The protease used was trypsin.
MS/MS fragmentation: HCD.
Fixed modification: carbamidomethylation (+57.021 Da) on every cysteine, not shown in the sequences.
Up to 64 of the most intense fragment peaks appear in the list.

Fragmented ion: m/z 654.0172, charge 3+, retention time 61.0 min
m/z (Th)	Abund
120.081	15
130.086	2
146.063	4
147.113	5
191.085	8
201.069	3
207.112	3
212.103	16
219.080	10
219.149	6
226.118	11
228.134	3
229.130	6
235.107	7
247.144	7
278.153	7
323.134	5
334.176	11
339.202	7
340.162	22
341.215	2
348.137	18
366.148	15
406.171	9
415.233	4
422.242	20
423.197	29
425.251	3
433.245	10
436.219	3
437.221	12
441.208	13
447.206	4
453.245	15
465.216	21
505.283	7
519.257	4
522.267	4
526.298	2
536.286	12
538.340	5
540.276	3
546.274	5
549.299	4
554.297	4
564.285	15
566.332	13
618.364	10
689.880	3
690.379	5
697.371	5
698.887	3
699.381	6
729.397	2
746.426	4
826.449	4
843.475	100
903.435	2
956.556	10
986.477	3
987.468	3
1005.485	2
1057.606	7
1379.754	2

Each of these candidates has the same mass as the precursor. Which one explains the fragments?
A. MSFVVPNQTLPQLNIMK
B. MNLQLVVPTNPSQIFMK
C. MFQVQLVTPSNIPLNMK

A = MSFVVPNQTLPQLNIMK. Per candidate, the matched b and y ions number 15 for A, 3 for B and 4 for C.

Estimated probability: 99%
Annotated peaks: 843.475 (y7), 340.162 (int. PNQ), 465.216 (b4), 422.242 (y7 2+), 348.137 (b3-H2O), 212.103 (int. PN), 366.148 (b3), 453.245 (int. PQLN), 120.081 (Imm-F), 564.285 (b5), 441.208 (int. PNQT), 566.332 (int. PQLNI), 536.286 (a5), 437.221 (a4), 334.176 (int. SFV), 226.118 (int. PQ), 618.364 (y5), 219.080 (b2), 433.245 (int. SFVV), 956.556 (y8), 191.085 (a2), 339.202 (int. LPQ), 505.283 (y4), 1057.606 (y9), 235.107 (int. SF), 247.144 (int. FV), 278.153 (y2), 219.149 (int. FV-CO), 147.113 (y1), 546.274 (b5-H2O), 690.379 (y12-H2O 2+ iso1), 697.371 (int. PQLNIM), 826.449 (y7-NH3), 447.206 (b4-H2O), 746.426 (y6), 554.297 (int. PNQTL), 201.069 (b2-H2O), 698.887 (y12 2+), 689.880 (y12-H2O 2+), 987.468 (b9-NH3), 207.112 (int. SF-CO), 228.134 (int. LN), 986.477 (b9-H2O), 729.397 (y6-NH3), 130.086 (y1-NH3), 903.435 (b8), 341.215 (int. LNI)